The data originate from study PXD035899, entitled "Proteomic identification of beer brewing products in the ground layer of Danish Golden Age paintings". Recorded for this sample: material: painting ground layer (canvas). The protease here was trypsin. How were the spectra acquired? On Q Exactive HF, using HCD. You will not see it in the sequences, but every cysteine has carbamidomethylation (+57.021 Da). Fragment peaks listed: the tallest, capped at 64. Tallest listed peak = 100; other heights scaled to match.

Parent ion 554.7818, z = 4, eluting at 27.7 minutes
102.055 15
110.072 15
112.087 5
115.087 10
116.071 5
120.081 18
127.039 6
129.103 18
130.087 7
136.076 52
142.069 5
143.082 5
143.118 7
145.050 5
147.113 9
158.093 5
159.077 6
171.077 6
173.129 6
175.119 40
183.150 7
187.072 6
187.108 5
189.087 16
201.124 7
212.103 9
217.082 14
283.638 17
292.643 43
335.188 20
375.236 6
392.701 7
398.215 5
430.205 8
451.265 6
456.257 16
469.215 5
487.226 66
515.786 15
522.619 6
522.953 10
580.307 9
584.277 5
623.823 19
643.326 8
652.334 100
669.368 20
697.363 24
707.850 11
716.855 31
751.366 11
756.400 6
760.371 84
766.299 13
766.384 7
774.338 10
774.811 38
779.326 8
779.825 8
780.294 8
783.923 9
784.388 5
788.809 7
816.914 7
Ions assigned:
  102.055 immonium E
  112.087 immonium R-NH3
  158.093 y1-NH3
  159.077 int GE-CO
  173.129 int IS-CO
  175.119 y1
  187.072 int GE
  189.087 int SE-CO
  201.124 int IS
  217.082 int SE
  283.638 b6-H2O²⁺
  292.643 b6²⁺
  375.236 y3
  392.701 b8²⁺
  430.205 b4
  451.265 y7²⁺
  469.215 b5-H2O
  487.226 b5
  515.786 y8²⁺
  580.307 y9²⁺
  584.277 b6
  623.823 y10²⁺
  643.326 y11-H2O²⁺
  652.334 y11²⁺
  669.368 a7
  697.363 b7
  707.850 y12-H2O²⁺
  716.855 y12²⁺
  751.366 y13-H2O²⁺
  756.400 a8
  760.371 y13²⁺
  766.384 b8-H2O
  784.388 b8
  816.914 y14²⁺
Putative IDs:
1. SRGEGPISEGSEEQIRELSR | 99%
Calculated mass: 2215.0829 Da | Precursor error: +6.8 ppm | Matched intensity: 65% | Cleavages seen: 12 of 19 | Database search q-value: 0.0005 | From protein: Cupin type-1 domain-containing protein (CFC21_073917, A0A9R1KVR1) | Protein's organism: Triticum aestivum | Residues whose order the peaks leave open: S1-E4, Q14-E17, L18-S19